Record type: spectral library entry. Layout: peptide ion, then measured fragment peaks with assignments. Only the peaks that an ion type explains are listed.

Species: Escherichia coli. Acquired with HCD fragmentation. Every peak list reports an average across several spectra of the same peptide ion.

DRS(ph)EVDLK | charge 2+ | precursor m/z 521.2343
72.08=150 (imm V), 84.04=44 (imm E-H2O), 84.08=448 (imm K-NH3), 86.10=522 (imm L/I), 88.04=54 (a1), 101.11=49 (imm K), 102.06=40 (imm E), 112.09=19 (imm R-NH3)
129.10=788 (y1-H2O), 130.09=429 (y1-NH3), 147.11=853 (y1), 242.19=135 (y2-H2O), 243.17=38 (y2-NH3), 255.11=73 (b2-NH3), 260.20=1000 (y2), 272.14=72 (b2)
341.16=48 (b3-H3PO4), 375.22=64 (y3), 414.73=57 (y7-H3PO4++), 439.13=31 (b3), 463.72=32 (y7++), 470.20=146 (b4-H3PO4), 472.25=250 (precursor-H3PO4++), 474.29=24 (y4)
512.23=15 (precursor-H2O++), 512.72=32 (precursor-NH3++), 568.18=18 (b4), 569.27=167 (b5-H3PO4), 639.25=48 (a5), 667.24=125 (b5), 672.35=27 (y6-H3PO4), 684.29=731 (b6-H3PO4)
764.26=28 (b6-H2O), 765.24=49 (b6-NH3), 782.27=486 (b6), 797.38=94 (b7-H3PO4), 867.36=24 (a7), 895.35=42 (b7)
Reliability: 0.99

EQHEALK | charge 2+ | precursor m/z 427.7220
101.07=73 (imm Q), 101.11=26 (imm K), 102.06=243 (a1), 110.07=1000 (imm H), 129.10=769 (y1-H2O), 130.09=735 (y1-NH3), 147.11=808 (y1), 157.13=112 (AL-CO internal)
173.09=34 (EA-CO internal), 185.13=158 (AL internal), 201.09=97 (EA internal), 239.11=190 (HE-CO internal), 240.10=108 (b2-H2O), 241.08=57 (b2-NH3), 242.19=31 (y2-H2O), 249.10=180 (HE-H2O internal)
258.11=32 (b2), 260.20=223 (y2), 267.11=420 (HE internal), 299.17=162 (y5++), 320.14=201 (HEA-H2O internal), 331.24=218 (y3), 338.15=308 (HEA internal), 354.20=74 (y6-H2O++)
354.69=104 (y6-NH3++), 377.16=372 (b3-H2O), 378.14=134 (b3-NH3), 395.17=186 (b3), 418.72=108 (precursor-H2O++), 442.27=84 (y4-H2O), 451.23=143 (HEAL internal), 460.28=194 (y4)
506.20=620 (b4-H2O), 524.21=173 (b4), 567.25=40 (a5), 577.24=418 (b5-H2O), 595.25=151 (b5), 597.34=249 (y5), 690.32=29 (b6-H2O)
Reliability: 0.98

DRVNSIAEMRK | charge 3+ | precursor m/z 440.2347
102.06=108 (imm E), 104.05=68 (imm M), 112.09=41 (imm R-NH3), 129.10=347 (y1-H2O), 130.09=177 (y1-NH3), 147.11=234 (y1), 173.09=86 (AE-CO internal), 173.13=66 (SI-CO internal)
201.09=66 (AE internal), 201.12=41 (SI internal), 255.11=58 (b2-NH3), 272.13=60 (b2), 273.15=64 (y4-H2O++), 277.64=67 (b5-H2O++), 286.64=115 (b5++), 317.67=115 (y5++)
371.20=61 (b3), 434.25=328 (y3), 457.25=47 (a4), 485.25=225 (b4), 488.23=124 (AEMR internal), 544.28=239 (a5), 554.27=281 (b5-H2O), 555.26=95 (b5-H2O iso1)
563.30=310 (y4), 572.28=1000 (b5), 617.31=68 (y5-NH3), 634.33=910 (y5), 657.36=78 (a6), 685.36=106 (b6)
Reliability: 0.99